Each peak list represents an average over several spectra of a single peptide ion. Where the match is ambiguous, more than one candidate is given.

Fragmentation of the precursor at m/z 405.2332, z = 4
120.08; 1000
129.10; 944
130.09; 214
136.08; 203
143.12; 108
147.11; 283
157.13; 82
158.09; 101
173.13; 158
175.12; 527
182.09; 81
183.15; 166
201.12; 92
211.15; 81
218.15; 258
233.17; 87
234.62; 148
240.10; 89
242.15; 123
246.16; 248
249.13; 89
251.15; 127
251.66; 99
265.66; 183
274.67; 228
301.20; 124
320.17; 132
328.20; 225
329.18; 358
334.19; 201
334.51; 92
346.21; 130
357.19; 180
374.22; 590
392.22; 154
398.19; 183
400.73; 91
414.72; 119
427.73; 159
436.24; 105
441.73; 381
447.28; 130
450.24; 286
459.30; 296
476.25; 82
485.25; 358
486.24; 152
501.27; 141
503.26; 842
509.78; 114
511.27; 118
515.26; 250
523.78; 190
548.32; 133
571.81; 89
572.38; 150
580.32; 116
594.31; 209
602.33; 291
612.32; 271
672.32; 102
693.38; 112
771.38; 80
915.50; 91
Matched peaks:
m/z 120.08: F immonium
m/z 129.10: y1-H2O
m/z 130.09: y1-NH3
m/z 136.08: Y immonium
m/z 147.11: y1
m/z 201.12: y2-NH3
m/z 211.15: b2-NH3
m/z 218.15: y2
m/z 328.20: y3-H2O
m/z 329.18: y3-NH3
m/z 346.21: y3
m/z 414.72: b7^2
m/z 441.73: b8-NH3^2
m/z 450.24: b8^2
m/z 459.30: y4
m/z 515.26: b9-NH3^2
m/z 523.78: b9^2
m/z 571.81: b10-NH3^2
m/z 572.38: y5
m/z 580.32: b10^2
m/z 594.31: y10-H2O^2
Match: KVKGYDHAFLLQAK
Certainty: secure
Calculated monoisotopic mass: 1616.9039 Da
Backbone bonds with an ion: 7 of 13

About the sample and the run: The sample analysed here came from Escherichia coli. Note that fragmentation was by HCD.